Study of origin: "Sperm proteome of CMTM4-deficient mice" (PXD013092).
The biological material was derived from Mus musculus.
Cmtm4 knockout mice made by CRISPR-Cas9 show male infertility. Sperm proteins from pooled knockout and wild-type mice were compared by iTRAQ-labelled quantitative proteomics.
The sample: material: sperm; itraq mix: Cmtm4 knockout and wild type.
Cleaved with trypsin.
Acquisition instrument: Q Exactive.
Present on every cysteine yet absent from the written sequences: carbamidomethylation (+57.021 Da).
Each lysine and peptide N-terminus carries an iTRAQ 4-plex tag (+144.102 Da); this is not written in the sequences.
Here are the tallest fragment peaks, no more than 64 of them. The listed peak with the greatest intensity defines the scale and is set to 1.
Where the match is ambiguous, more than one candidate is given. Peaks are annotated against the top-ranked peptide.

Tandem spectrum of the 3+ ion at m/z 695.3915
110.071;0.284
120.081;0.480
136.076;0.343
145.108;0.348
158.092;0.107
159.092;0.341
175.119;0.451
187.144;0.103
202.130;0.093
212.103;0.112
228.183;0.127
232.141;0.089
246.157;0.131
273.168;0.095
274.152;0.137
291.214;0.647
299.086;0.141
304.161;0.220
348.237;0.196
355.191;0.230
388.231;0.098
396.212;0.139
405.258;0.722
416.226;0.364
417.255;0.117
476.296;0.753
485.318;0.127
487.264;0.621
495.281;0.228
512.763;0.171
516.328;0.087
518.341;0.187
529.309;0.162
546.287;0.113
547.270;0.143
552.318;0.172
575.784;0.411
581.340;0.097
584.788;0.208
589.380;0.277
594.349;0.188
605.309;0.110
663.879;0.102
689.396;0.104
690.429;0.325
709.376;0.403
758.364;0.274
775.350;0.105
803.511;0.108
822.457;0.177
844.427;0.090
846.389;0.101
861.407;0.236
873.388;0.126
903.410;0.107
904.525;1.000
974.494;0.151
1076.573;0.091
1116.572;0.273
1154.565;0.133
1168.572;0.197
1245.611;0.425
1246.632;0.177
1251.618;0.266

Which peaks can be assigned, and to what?
291.214 y1, 348.237 y2, 405.258 y3, 476.296 y4, 589.380 y5, 690.429 y6, 803.511 y7, 396.212 b2, 495.281 b3, 594.349 b4, 709.376 b5, 355.191 b5^2+, 822.457 b6, 512.763 b8^2+, 1168.572 b10, 584.788 b10^2+, 388.231 y3-NH3, 547.270 b9-H2O^2+, 575.784 b10-H2O^2+, 110.071 H immonium, 145.108 cleaved tag

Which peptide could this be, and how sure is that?
1. NHVVDISDSGLITIAGGK (0.99)

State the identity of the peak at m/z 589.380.
m/z 589.380 is identified as y5, representing the last 5 residues (IAGGK), charge 1+.

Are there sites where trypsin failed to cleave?
None were missed.

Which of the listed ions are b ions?
b2, b3, b4, b5, b6, b8 and b10.